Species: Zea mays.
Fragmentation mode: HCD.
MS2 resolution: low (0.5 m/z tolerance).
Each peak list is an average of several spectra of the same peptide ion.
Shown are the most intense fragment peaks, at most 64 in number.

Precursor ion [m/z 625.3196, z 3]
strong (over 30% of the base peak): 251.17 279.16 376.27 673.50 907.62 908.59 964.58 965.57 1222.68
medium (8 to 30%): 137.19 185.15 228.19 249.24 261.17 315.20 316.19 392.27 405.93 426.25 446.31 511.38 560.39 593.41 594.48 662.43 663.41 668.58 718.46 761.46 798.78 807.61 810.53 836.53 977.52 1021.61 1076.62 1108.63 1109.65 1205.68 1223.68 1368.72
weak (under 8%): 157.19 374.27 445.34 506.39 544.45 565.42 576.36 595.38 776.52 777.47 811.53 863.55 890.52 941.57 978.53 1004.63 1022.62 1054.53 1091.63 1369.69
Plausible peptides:
  LFDYINSNPHLNAEVK (very high)
PTMs: none; Bond coverage: 11 of 15; Residues whose order the peaks leave open: L1-F2, A13-K16
Annotated peaks:
y4+: 446.31
y5+: 560.39
y6+: 673.50
y7+: 810.53
y7++: 405.93
y8+: 907.62
y9+: 1021.61
y10+: 1108.63
y11+: 1222.68
y12++: 668.58
y14++: 807.61
b2+: 261.17
b3+: 376.27
y2-H2O+: 228.19
y8-NH3+: 890.52
y8-H2O++: 445.34
y9-NH3+: 1004.63
y10-NH3+: 1091.63
y11-NH3+: 1205.68
b7-NH3+: 836.53
y9++ or a4+: 511.38
y7+ iso1: 811.53
y8+ iso1: 908.59
y9+ iso1: 1022.62
y10+ iso1: 1109.65
y11+ iso1: 1223.68